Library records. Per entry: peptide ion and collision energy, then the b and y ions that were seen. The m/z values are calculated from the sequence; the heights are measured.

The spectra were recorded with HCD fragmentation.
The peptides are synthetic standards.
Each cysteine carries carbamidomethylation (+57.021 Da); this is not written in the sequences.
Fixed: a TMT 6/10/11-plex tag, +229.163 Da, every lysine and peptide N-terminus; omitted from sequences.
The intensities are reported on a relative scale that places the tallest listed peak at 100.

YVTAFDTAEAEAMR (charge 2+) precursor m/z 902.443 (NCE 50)
175.119 <84> y(1)
306.159 <11> y(2)
377.197 <25> y(3)
393.234 <100> b(1)
492.302 <45> b(2)
506.239 <5> y(4)
577.276 <18> y(5)
593.350 <40> b(3)
664.387 <49> b(4)
777.356 <4> y(7)
811.455 <11> b(5)
878.404 <5> y(8)
926.482 <22> b(6)
1027.530 <3> b(7)

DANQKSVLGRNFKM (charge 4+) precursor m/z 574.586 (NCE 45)
150.058 <6> y(1)
327.696 <1> y(3)^2
345.197 <100> b(1)
416.234 <34> b(2)
462.768 <2> y(5)^2
491.279 <6> y(6)^2
507.316 <29> y(2)
508.300 <31> b(5)^2
509.972 <4> b(10)^3
530.277 <31> b(3)
546.669 <1> y(10)^3
547.821 <3> y(7)^2
547.986 <2> b(11)^3
551.816 <41> b(6)^2
589.355 <3> y(11)^3
597.009 <1> b(12)^3
597.355 <4> y(8)^2
601.351 <23> b(7)^2
627.370 <2> y(12)^3
640.871 <6> y(9)^2
651.049 <7> y(13)^3
654.385 <16> y(3)
657.893 <7> b(8)^2
658.336 <15> b(4)
686.403 <5> b(9)^2
768.428 <14> y(4)
981.550 <3> y(6)
1094.634 <2> y(7)
1280.735 <3> y(9)

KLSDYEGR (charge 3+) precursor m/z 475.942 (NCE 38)
175.119 <17> y(1)
232.140 <55> y(2)
294.218 <12> b(1)^2
350.760 <7> b(2)^2
361.183 <2> y(3)
394.276 <7> b(3)^2
451.789 <100> b(4)^2
524.246 <40> y(4)
533.321 <20> b(5)^2
587.428 <1> b(1)
597.842 <33> b(6)^2
626.353 <15> b(7)^2
639.273 <6> y(5)
726.305 <11> y(6)
839.389 <10> y(7)
902.571 <1> b(4)

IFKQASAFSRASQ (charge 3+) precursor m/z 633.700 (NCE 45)
147.076 <47> y(1)
234.108 <34> y(2)
343.254 <100> b(1)
424.294 <37> b(3)^2
461.247 <12> y(4)
488.323 <35> b(4)^2
490.323 <38> b(2)
523.842 <28> b(5)^2
548.279 <14> y(5)
567.358 <74> b(6)^2
602.876 <49> b(7)^2
676.411 <19> b(8)^2
695.347 <10> y(6)
719.927 <14> b(9)^2
766.384 <13> y(7)
778.923 <7> y(12)^2
853.416 <23> y(8)
924.453 <29> y(9)
1052.512 <15> y(10)

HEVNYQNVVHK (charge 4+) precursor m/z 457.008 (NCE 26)
184.118 <6> b(1)^2
248.639 <36> b(2)^2
257.171 <30> y(2)^2
298.174 <32> b(3)^2
306.705 <11> y(3)^2
355.195 <40> b(4)^2
356.239 <2> y(4)^2
367.229 <45> b(1)
372.884 <6> y(7)^3
376.276 <28> y(1)
410.898 <2> y(8)^3
413.261 <23> y(5)^2
436.727 <11> b(5)^2
477.290 <28> y(6)^2
496.272 <68> b(2)
500.756 <19> b(6)^2
513.335 <74> y(2)
557.778 <45> b(7)^2
558.822 <53> y(7)^2
595.340 <15> b(3)
607.312 <30> b(8)^2
612.403 <28> y(3)
615.843 <100> y(8)^2
665.377 <11> y(9)^2
709.383 <19> b(4)
711.471 <4> y(4)
825.514 <6> y(5)
872.446 <4> b(5)

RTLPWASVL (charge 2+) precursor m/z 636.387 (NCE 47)
132.102 <15> y(1)
231.170 <16> y(2)
349.232 <100> b(4)^2
386.271 <28> b(1)
442.271 <87> b(5)^2
477.790 <42> b(6)^2
487.319 <14> b(2)
521.306 <15> b(7)^2
600.403 <23> b(3)
697.456 <9> b(4)
883.535 <22> b(5)
954.572 <7> b(6)
1041.604 <5> b(7)